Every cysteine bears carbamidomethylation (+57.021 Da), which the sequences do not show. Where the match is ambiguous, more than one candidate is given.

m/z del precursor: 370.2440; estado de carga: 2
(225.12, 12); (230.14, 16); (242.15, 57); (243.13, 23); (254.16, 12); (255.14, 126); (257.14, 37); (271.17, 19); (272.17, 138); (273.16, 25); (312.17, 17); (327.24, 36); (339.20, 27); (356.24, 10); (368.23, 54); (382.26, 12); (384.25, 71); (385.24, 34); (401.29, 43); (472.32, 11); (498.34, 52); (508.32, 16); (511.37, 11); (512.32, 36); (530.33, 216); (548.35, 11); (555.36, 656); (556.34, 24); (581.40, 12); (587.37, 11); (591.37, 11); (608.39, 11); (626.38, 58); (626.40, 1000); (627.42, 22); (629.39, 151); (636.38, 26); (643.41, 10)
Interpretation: IAGLIPR
Est. probability: 99%
Not ruled out: n/a
PTMs: none
Elemental formula: C34H62N10O8
Error: -2.4 ppm
Intensity explained: 63%
Backbone bonds with an ion: 3 of 6
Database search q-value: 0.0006
Protein: TonB-dependent outer membrane receptor (CCNA_01155, A0A0H3C8S1)
Location: 296-302
Organism: Caulobacter vibrioides
Observed mass: 738.473 Da
Labelled peaks: 498.34 -> y4+; 555.36 -> y5+; 626.40 -> y6+; 242.15 -> b3+; 254.16 -> y2-H2O+; 255.14 -> y2-NH3+; 368.23 -> y3-NH3+

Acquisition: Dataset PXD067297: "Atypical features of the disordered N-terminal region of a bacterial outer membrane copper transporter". The biological source of the sample is Caulobacter vibrioides NA1000. Sample conditions: strain: NA1000; medium: PYE. The protease used was trypsin. Instrument for these spectra: timsTOF Pro.